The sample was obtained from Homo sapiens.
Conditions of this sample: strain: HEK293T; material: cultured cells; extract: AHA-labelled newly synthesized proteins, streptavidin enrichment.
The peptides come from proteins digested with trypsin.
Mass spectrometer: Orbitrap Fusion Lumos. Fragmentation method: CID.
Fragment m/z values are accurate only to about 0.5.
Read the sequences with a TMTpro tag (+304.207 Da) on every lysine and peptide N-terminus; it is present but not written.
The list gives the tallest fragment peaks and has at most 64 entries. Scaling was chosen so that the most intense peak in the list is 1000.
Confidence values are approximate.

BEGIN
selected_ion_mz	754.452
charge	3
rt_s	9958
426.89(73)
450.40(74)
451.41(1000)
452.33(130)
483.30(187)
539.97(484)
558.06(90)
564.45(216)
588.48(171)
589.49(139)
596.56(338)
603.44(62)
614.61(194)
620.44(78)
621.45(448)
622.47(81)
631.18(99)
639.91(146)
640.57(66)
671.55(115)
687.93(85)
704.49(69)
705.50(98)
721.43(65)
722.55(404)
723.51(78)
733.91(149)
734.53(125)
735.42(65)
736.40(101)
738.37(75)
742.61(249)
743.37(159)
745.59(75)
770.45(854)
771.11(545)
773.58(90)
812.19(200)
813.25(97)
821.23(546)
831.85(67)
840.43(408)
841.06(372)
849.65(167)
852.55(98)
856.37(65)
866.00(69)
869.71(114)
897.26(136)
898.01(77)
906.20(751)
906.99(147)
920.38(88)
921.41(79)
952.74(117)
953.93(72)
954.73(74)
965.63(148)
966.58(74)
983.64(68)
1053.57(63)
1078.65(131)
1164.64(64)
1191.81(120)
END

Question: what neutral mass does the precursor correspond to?
In daltons, 2260.334, from (m/z − 1.00728) × 3.

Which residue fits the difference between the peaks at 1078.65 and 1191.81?
Spacing 113.16 -> leucine or isoleucine (L/I), residue mass 113.08.

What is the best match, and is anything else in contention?
1) SEALFLLLSNFTGLK | 99%

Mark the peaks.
[(451.41, "y1"), (452.33, "y1+i"), (539.97, "b7(2+)"), (564.45, "y2"), (596.56, "b8(2+)"), (603.44, "y3-H2O"), (621.45, "y3"), (622.47, "y3+i"), (631.18, "b9-H2O(2+)"), (639.91, "b9(2+) or y9-H2O(2+)"), (687.93, "b10-H2O(2+)"), (704.49, "y4-H2O"), (705.50, "b4 or y10(2+)"), (722.55, "y4"), (723.51, "y4+i"), (770.45, "b11(2+)"), (812.19, "b12-H2O(2+)"), (821.23, "b12(2+)"), (849.65, "b13(2+)"), (852.55, "b5"), (869.71, "y5"), (897.26, "b14-H2O(2+)"), (906.20, "b14(2+)"), (965.63, "b6"), (983.64, "y6"), (1078.65, "b7"), (1191.81, "b8")]

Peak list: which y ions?
y1, y2, y3, y4, y5 and y6.

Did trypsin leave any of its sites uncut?
None were missed.

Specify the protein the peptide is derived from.
Prolyl 3-hydroxylase OGFOD1 (OGFOD1, Q8N543), residues 350 to 364.